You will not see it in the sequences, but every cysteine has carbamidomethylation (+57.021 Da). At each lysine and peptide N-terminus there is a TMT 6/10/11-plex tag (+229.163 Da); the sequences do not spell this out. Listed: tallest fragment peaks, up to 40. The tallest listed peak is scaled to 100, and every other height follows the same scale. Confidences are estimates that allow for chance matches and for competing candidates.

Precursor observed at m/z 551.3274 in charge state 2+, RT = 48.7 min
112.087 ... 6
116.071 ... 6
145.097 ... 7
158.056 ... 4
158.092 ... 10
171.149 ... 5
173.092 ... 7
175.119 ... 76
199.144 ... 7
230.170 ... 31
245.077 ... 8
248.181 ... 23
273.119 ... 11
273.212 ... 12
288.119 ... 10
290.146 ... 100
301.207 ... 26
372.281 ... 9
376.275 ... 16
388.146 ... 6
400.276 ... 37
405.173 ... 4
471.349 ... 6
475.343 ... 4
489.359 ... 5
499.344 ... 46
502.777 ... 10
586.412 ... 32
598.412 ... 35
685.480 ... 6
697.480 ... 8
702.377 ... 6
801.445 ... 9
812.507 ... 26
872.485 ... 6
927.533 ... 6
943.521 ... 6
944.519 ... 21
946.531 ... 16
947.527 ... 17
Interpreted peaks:
mz,ion
112.087,Imm-R-NH3
158.092,y1-NH3
171.149,VV-CO internal
175.119,y1
199.144,VV internal
230.170,cleaved tag
273.119,y2-NH3
273.212,a1
290.146,y2
301.207,b1
372.281,a2
388.146,y3-NH3
400.276,b2
405.173,y3
471.349,a3
499.344,b3
598.412,b4
697.480,b5
702.377,y6
801.445,y7
812.507,b6
927.533,b7
Plausible peptides:
- AVVVVDDR: almost certain, 99%
Modifications: only the fixed ones | Monoisotopic mass: 1100.6393 Da | Error: +0.9 ppm | Share of listed intensity explained: 70% | Source protein: Paraspeckle component 1 (PSPC1, Q8WXF1) | Position in protein: 185-192 | Organism: Homo sapiens

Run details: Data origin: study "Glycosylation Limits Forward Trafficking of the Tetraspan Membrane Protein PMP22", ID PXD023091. The sample analysed here came from Homo sapiens. Sample details: strain: HEK293; material: cell lysate; treatment: anti-myc co-immunoprecipitation (PMP22 bait); extract: anti-myc immunoprecipitate; method: TMT 6-plex, MudPIT LC-MS/MS. The digesting enzyme was trypsin. Fragmentation was carried out by HCD.